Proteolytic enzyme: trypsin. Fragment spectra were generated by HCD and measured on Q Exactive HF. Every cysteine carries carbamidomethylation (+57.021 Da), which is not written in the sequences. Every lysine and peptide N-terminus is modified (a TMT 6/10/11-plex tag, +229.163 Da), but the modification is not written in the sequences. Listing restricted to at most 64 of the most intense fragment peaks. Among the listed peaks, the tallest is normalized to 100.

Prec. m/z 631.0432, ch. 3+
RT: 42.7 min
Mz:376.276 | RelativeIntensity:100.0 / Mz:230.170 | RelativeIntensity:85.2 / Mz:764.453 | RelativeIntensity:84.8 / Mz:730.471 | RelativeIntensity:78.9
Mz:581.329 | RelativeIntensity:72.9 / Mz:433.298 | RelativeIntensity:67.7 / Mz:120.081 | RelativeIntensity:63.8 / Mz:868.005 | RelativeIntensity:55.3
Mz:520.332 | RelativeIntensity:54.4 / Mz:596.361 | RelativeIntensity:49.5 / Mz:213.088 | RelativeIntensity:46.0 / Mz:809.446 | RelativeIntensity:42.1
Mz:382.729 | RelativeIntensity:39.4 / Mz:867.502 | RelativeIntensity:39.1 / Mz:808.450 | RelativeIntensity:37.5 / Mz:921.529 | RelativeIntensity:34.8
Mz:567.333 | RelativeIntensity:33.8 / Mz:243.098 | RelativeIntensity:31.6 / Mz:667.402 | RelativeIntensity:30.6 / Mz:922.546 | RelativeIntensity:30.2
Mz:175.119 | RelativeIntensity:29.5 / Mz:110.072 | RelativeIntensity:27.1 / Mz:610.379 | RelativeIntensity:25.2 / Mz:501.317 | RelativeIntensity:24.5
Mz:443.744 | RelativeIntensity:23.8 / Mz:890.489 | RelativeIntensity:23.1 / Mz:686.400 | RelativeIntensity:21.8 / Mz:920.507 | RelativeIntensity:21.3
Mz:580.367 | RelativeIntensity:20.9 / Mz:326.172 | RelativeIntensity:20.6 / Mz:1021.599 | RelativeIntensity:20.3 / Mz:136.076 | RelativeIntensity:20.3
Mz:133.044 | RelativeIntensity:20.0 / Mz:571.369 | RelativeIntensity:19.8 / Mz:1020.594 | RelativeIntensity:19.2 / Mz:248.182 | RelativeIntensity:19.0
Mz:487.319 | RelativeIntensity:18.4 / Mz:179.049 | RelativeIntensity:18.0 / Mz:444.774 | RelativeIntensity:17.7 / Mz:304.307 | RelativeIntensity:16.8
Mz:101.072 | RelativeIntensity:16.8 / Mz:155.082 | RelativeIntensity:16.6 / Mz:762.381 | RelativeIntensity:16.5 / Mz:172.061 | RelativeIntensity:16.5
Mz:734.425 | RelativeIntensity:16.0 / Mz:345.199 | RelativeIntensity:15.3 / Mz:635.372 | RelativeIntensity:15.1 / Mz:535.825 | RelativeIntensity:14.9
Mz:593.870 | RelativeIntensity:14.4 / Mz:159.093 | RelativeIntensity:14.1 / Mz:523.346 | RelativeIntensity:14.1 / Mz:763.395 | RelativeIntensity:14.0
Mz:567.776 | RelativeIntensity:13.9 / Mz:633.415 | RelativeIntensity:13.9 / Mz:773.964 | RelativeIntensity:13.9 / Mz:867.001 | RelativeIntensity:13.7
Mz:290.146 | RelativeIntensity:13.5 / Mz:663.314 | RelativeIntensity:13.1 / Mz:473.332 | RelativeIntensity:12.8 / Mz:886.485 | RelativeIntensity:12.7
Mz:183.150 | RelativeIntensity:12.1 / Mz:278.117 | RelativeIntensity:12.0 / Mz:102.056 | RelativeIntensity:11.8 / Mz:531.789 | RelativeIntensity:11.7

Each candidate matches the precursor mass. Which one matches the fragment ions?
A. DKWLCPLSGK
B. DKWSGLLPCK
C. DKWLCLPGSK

Option A. Matches (b and y ions) = 12 for A, 4 for B and 10 for C.

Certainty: 99%
Matched peaks: 133.044: imm. C(cam), 159.093: imm. W, 230.170: cleaved tag, 345.199: b1, 376.276: y1, 433.298: y2, 444.774: b3++, 501.317: b4++, 520.332: y3, 581.329: b5++, 633.415: y4, 686.400: b7++, 730.471: y5, 773.964: y9++, 890.489: y6